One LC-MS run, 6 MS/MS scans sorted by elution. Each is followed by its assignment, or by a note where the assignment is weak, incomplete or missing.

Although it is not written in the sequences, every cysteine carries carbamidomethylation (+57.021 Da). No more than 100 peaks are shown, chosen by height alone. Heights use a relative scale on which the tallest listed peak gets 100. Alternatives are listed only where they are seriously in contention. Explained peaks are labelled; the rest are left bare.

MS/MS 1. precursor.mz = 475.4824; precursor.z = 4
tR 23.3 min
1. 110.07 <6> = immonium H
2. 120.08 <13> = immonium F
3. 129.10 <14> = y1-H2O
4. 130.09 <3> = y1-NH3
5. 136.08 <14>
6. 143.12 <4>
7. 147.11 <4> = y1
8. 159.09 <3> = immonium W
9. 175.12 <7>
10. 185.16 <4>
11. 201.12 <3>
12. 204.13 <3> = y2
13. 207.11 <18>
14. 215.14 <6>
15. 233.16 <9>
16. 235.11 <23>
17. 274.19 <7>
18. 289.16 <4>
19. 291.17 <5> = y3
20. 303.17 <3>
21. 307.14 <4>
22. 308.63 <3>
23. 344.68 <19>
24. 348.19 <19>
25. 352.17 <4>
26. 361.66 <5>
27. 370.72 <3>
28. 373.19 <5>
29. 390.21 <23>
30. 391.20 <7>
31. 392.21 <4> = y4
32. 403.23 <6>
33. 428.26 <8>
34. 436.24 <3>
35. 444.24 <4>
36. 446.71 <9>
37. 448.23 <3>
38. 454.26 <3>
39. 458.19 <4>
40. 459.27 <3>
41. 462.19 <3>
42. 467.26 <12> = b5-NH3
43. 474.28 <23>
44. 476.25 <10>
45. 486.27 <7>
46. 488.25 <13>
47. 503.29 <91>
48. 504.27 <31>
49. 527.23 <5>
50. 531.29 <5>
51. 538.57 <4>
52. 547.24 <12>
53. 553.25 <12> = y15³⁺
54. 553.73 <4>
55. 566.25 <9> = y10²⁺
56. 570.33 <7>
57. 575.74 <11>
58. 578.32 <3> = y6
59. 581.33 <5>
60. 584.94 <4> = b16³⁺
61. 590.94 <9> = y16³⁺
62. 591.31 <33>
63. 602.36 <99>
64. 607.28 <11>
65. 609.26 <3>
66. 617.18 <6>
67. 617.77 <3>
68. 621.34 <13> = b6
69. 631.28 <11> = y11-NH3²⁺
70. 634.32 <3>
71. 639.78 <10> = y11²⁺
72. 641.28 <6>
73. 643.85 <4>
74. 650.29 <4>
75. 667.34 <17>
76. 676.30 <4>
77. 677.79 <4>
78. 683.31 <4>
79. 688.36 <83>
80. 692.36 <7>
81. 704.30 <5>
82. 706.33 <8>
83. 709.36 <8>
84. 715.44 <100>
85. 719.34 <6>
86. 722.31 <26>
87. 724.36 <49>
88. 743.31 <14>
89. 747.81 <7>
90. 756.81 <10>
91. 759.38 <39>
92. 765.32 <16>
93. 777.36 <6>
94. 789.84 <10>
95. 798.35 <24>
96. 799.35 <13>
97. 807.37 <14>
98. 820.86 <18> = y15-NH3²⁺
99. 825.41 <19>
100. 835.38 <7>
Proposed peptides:
1) KLGANHFVTWESVTSGK plus a calcium ion in place of two protons (+37.947 Da), site not determined (40%)

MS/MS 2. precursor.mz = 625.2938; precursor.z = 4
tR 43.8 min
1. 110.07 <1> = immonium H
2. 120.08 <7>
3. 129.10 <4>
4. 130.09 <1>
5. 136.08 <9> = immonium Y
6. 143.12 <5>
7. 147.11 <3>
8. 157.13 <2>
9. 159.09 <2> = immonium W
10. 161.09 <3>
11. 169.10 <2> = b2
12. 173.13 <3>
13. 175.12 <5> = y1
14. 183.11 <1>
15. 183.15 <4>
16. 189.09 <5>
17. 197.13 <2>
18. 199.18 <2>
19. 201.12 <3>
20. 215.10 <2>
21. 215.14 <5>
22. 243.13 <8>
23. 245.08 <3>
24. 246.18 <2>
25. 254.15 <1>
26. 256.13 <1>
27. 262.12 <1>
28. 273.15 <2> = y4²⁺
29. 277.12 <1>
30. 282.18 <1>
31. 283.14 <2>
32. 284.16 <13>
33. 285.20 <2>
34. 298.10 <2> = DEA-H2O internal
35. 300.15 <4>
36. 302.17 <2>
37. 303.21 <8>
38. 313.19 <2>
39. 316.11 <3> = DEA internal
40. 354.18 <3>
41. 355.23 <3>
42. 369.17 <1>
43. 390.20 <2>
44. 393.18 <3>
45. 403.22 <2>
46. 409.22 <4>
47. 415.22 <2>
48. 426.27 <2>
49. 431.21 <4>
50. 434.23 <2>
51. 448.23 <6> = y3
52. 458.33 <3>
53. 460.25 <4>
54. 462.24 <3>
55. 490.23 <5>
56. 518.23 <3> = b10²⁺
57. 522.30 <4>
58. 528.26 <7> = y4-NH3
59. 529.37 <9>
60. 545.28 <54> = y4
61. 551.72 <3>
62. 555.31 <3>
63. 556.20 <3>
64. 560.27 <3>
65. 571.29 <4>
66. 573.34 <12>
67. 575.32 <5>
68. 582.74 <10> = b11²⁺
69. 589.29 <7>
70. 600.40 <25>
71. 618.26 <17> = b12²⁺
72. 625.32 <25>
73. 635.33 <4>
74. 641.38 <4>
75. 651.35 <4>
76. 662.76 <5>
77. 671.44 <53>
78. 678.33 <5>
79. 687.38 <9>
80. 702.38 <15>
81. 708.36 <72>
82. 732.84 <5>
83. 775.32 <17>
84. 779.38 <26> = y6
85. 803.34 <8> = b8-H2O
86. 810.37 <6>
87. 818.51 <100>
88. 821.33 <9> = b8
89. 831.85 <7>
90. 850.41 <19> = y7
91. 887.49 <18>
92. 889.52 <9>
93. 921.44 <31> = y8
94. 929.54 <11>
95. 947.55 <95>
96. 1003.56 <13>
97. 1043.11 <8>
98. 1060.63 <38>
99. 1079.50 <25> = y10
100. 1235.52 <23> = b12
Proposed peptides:
1) APHSPDSEVDEAIASAAAAYPAW(ox)R (70%)

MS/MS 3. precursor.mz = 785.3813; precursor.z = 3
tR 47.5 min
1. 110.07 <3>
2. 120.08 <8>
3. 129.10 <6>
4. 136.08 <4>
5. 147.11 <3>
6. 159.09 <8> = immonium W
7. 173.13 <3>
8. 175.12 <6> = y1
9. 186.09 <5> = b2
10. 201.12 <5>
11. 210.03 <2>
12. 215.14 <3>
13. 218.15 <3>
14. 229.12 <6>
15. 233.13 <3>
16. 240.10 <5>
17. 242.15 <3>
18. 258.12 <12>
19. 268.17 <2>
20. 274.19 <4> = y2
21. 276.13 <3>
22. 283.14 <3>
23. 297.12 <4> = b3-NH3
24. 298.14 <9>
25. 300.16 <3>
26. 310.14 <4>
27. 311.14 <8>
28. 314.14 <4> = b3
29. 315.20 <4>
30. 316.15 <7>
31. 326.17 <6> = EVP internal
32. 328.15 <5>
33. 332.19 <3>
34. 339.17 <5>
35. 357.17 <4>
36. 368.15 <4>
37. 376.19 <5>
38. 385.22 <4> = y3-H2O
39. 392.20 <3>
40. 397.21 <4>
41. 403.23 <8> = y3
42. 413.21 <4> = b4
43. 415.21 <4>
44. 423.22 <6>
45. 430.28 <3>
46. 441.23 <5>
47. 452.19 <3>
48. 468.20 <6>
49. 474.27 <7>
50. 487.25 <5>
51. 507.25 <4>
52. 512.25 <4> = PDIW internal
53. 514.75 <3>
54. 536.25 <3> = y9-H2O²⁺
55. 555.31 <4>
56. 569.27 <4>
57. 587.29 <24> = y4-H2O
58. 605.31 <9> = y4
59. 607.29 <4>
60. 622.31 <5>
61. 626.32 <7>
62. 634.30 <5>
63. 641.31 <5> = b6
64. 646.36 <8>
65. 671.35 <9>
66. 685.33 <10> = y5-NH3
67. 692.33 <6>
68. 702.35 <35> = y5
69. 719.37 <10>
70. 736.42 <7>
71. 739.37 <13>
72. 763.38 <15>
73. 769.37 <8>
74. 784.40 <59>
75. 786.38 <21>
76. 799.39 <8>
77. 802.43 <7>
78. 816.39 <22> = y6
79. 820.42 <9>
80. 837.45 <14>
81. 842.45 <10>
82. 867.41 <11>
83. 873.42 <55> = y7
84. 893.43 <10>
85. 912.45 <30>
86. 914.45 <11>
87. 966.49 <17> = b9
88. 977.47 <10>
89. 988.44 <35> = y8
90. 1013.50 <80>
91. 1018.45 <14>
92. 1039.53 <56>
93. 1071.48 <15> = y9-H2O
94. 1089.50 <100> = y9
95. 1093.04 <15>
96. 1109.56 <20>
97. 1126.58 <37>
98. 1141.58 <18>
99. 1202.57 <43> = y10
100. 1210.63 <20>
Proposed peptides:
1) GQQVEVPDIWLTDGNPW(ox)EVR (75%)

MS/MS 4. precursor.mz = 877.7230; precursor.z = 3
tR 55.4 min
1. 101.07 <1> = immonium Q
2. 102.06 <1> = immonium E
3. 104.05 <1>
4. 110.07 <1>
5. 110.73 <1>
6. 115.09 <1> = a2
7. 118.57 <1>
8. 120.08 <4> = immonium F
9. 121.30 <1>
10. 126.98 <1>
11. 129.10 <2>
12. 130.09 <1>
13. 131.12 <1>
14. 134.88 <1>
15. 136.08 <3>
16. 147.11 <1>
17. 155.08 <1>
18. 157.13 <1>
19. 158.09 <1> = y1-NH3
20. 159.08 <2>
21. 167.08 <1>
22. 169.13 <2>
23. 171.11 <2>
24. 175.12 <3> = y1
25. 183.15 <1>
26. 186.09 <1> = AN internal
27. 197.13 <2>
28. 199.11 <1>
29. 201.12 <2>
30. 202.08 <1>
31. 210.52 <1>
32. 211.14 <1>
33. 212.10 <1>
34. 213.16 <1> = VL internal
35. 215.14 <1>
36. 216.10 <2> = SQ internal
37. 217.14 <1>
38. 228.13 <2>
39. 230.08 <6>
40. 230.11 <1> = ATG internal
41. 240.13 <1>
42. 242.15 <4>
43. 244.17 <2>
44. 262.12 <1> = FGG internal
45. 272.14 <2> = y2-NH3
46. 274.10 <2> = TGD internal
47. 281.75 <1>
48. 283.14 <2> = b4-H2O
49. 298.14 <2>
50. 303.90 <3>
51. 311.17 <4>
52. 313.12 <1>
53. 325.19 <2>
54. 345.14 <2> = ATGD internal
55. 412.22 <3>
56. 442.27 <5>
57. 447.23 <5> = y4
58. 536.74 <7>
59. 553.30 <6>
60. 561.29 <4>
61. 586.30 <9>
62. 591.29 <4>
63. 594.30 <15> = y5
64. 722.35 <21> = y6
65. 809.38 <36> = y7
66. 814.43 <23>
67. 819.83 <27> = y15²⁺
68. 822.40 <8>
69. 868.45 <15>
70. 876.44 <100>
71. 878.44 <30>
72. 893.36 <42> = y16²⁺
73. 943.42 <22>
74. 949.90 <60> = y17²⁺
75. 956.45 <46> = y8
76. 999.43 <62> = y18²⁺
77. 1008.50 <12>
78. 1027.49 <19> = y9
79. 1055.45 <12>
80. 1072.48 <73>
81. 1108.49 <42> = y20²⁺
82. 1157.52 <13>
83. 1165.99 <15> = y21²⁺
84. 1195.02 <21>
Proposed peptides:
1) AATGDAFVLFGGDCAEAFSQFSANR with a sodium ion in place of a proton (+21.982 Da); the site is not settled (90%)

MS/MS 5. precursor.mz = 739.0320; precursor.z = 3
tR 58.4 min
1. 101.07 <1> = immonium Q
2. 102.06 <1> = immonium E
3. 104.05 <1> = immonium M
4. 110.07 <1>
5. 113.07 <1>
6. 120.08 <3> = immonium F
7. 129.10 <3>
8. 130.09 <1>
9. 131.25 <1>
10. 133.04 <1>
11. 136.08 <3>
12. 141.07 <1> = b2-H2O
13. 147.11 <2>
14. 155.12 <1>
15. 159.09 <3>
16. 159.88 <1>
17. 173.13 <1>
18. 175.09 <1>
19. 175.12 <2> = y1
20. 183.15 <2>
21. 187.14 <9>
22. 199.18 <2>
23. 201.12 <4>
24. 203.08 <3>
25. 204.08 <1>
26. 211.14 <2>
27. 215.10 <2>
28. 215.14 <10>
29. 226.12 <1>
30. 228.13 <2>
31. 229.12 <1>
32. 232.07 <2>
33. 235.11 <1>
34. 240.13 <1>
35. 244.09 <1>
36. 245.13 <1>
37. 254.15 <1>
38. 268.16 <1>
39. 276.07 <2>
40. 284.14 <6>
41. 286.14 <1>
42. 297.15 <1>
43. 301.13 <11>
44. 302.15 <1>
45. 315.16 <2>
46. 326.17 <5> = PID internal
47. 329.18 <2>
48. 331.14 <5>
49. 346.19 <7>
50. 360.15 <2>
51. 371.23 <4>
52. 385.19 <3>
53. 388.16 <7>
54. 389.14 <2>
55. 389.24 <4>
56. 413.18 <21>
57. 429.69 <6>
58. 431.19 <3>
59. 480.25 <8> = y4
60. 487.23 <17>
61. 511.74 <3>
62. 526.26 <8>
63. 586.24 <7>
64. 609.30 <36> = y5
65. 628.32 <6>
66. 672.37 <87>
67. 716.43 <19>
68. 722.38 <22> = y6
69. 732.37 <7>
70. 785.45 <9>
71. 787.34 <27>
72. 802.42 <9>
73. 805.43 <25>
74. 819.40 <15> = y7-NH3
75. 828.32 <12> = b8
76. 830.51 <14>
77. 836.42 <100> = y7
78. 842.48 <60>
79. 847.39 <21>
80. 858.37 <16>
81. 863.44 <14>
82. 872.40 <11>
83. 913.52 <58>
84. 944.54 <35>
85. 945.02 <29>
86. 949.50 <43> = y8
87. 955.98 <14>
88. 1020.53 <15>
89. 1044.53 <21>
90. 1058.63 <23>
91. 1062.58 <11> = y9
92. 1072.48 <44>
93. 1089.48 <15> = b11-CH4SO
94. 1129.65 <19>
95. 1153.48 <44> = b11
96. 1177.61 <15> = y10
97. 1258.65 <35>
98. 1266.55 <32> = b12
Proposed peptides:
1) ASM(ox)GQDISPIDLINIESFAR with a sodium ion in place of a proton (+21.982 Da); the site is not settled (40%)

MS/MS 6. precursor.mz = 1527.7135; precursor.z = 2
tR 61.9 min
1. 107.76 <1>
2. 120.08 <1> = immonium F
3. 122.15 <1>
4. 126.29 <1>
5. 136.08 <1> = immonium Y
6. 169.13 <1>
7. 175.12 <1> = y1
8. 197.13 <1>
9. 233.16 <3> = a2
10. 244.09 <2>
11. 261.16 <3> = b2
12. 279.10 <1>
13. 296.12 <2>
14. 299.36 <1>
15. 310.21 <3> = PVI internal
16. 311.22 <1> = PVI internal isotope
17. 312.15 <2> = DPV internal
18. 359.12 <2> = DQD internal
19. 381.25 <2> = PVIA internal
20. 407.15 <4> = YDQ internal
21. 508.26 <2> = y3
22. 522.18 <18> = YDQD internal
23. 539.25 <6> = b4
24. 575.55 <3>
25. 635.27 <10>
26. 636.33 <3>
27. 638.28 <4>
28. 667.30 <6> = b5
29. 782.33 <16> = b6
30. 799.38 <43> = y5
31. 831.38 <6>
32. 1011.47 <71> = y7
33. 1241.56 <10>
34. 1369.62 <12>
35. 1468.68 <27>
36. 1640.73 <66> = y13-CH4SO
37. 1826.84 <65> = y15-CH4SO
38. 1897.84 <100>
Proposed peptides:
1) FIYDQDPVIASVGDVQFM(ox)PDYQWFR at M+2 (85%)
Modifications: oxidation on M18
Cleavages seen: 8 of 24
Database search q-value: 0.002

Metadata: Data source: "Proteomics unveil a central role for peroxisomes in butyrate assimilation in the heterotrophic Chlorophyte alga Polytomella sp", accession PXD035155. Organism: Polytomella sp. SAG 198.80. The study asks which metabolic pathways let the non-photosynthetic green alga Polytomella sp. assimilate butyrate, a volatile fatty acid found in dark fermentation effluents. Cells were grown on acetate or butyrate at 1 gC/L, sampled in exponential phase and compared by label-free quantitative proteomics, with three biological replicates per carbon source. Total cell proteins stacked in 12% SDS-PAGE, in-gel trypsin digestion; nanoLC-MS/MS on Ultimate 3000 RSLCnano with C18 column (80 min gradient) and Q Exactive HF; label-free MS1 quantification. Recorded for this sample: strain: SAG 198.80; material: cells; medium: HBP medium with butyrate (1 gC/L); time: exponential growth phase. Enzymatic digestion was performed using trypsin. The mass spectrometer used for acquisition was Q Exactive HF.